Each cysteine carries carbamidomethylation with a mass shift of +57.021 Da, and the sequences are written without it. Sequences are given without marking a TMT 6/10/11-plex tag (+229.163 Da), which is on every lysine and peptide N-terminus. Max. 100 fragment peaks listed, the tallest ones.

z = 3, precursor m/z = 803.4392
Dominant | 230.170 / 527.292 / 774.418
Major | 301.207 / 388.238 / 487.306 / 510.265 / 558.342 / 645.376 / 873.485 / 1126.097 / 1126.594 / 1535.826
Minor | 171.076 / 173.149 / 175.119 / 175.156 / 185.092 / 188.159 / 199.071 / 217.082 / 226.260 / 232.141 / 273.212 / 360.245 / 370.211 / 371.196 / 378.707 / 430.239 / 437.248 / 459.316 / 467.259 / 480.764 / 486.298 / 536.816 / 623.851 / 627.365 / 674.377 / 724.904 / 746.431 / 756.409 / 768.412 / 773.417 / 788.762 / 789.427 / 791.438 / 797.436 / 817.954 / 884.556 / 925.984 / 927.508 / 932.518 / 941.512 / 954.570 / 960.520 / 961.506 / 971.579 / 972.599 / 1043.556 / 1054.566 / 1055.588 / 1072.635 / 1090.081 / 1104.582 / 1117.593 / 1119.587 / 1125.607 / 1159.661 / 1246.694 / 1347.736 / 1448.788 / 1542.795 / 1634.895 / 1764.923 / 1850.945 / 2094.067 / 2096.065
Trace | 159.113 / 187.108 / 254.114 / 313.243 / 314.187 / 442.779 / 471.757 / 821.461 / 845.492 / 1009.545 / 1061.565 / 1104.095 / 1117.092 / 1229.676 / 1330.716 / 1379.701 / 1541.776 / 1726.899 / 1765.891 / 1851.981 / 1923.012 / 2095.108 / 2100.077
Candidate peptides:
- ASVASEVSTTSSTSKPPTGR (high)
Modifications: only the fixed ones | Formula: C95[13C]8H176N26[15N]2O37 | Monoisotopic mass: 2407.2960 Da | Error: -0.1 ppm | Explained intensity: 72% | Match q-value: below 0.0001 | Organism: Homo sapiens
Ion assignments:
ion	m/z
y1	175.12
y2	232.14
y4	430.24
y5	527.29
y6	884.56
y6^2	442.78
y7	971.58
y7^2	486.30
y8	1072.64
y8^2	536.82
y9	1159.66
y10	1246.69
y10^2	623.85
y11	1347.74
y11^2	674.38
y12	1448.79
y12^2	724.90
y13	1535.83
y13^2	768.41
y14	1634.90
y14^2	817.95
y16	1850.95
y16^2	925.98
y17^2	961.51
y19^2	1054.57
b1	301.21
b2	388.24
b3	487.31
b4	558.34
b5	645.38
b6	774.42
b7	873.49
b8	960.52
b9	1061.57
b15^2	941.51
b19^2	1117.59
y5-17	510.27
y7-17	954.57
y8-17	1055.59
y10-17	1229.68
y11-17	1330.72
b5-18	627.37
b6-18	756.41
b9-18	1043.56
b15-18^2	932.52
a1	273.21
a2	360.25
a3	459.32
a7	845.49
precursor-18^3	797.44
int SV-28	159.11
int SV	187.11
int SE-18	199.07
int SE	217.08
whole tag	230.17

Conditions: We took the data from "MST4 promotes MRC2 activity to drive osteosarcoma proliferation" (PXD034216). Organism(s): Homo sapiens. Sample details: strain: SaOS-2; material: osteosarcoma cells; tmt mix: MST4 overexpression and empty vector control, three replicates each. The sample was digested using trypsin. Which instrument and fragmentation? Orbitrap Fusion and HCD.